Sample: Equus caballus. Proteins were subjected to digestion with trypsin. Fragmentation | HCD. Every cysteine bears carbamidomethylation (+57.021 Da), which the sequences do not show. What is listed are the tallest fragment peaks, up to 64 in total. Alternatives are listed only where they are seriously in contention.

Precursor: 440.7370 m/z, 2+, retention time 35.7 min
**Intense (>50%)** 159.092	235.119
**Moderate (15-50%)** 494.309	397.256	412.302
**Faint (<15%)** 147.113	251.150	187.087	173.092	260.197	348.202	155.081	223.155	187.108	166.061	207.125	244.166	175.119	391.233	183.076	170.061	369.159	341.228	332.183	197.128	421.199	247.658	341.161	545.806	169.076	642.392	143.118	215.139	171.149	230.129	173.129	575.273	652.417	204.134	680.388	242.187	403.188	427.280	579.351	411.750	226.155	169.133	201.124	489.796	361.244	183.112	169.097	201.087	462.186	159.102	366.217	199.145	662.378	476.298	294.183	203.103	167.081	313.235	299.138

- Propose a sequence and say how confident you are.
  EAWPHIK (99%)

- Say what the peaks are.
  159.092 is immonium W | 235.119 is internal PH | 494.309 is y4 | 397.256 is y3 | 147.113 is y1 | 251.150 is internal HI | 173.092 is a2 | 260.197 is y2 | 348.202 is internal PHI | 223.155 is internal HI-CO | 207.125 is internal PH-CO | 183.076 is b2-H2O | 369.159 is b3-H2O | 332.183 is y5-NH3++ | 421.199 is internal WPH | 247.658 is y4++ | 680.388 is y5 | 242.187 is y2-H2O | 201.087 is b2 | 476.298 is y4-H2O

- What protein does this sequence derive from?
  6-phosphogluconate dehydrogenase, decarboxylating (PGD, A0A9L0TPP8), residues 205 to 211.

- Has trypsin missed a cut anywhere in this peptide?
  None were missed.